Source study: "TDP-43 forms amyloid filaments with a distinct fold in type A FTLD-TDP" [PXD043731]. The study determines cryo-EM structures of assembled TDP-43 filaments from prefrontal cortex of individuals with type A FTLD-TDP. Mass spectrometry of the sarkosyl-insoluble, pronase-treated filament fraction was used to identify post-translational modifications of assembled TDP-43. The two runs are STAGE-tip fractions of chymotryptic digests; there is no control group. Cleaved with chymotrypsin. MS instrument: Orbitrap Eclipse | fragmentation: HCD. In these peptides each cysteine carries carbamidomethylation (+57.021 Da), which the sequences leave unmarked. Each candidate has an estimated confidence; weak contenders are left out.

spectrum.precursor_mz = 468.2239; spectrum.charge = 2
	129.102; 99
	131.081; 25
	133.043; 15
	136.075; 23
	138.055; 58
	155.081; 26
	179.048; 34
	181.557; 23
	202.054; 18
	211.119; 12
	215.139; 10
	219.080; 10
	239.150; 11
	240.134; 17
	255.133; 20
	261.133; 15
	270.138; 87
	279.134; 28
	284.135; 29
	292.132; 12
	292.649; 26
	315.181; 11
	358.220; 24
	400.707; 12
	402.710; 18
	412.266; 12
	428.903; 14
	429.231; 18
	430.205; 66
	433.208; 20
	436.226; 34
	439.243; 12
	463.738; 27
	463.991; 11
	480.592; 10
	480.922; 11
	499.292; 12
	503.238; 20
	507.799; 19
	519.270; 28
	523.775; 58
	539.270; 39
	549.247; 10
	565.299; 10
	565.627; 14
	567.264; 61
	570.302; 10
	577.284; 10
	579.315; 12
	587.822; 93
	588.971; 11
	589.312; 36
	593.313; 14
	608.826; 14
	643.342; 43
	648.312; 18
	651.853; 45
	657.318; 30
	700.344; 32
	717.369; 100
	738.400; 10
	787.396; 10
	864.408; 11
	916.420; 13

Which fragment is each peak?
{"136.075": "Y immonium", "155.081": "b2-CH4SO", "219.080": "b2", "279.134": "y2", "292.132": "b5-NH3++", "433.208": "y4", "436.226": "precursor-CH4SO++", "439.243": "b4-CH4SO", "503.238": "b4", "589.312": "y5", "593.313": "b6-CH4SO", "657.318": "b6", "700.344": "y6-NH3", "717.369": "y6", "864.408": "y7"}

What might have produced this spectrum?
AM[+15.9949]QRPGPY - 99%

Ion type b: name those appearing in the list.
b2, b4 and b6.

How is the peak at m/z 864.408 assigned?
The annotation at m/z 864.408 is y7, which stands for the last 7 residues (MQRPGPY), charge 1+.

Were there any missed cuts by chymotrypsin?
No, none.